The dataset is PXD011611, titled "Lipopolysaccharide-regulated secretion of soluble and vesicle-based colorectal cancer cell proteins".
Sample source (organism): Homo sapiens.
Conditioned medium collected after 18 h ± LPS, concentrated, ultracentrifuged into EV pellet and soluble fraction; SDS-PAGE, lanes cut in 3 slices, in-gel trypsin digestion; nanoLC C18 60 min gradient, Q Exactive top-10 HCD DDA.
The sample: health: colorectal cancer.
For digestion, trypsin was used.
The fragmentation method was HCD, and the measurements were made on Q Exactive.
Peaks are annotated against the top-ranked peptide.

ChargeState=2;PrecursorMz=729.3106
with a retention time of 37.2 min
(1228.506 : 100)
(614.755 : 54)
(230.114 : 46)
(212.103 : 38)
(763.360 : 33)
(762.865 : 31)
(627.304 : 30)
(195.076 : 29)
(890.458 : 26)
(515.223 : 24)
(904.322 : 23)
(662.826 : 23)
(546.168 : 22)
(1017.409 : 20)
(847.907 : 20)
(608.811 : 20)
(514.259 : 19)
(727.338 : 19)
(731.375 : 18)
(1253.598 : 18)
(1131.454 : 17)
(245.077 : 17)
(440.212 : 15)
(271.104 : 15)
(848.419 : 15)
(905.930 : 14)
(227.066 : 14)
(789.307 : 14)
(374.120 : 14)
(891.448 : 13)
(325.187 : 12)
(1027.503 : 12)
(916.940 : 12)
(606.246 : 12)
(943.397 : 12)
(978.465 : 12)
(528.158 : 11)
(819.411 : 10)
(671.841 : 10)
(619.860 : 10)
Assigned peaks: 212.103 = b2-H2O, 230.114 = b2, 271.104 = y2, 325.187 = int. PNL, 440.212 = int. PNLD, 515.223 = y4, 606.246 = y10-NH3²⁺, 614.755 = y10²⁺, 789.307 = y6, 904.322 = y7, 943.397 = b8, 1017.409 = y8, 1131.454 = y9, 1228.506 = y10
Possible sequences:
1. TQPNLDNC[Carbamidomethyl]PFHD [99%]
Mods: carbamidomethylation on C8 | Calculated monoisotopic mass: 1456.6041 Da | Precursor error: +1.7 ppm | Bonds covered: 7 of 11 | Species: Homo sapiens | Precursor neutral mass: 1456.607 Da | Specificity: one end was not made by the enzyme | Residues whose order the peaks leave open: T1-Q2, N7-C8, P9-F10, H11-D12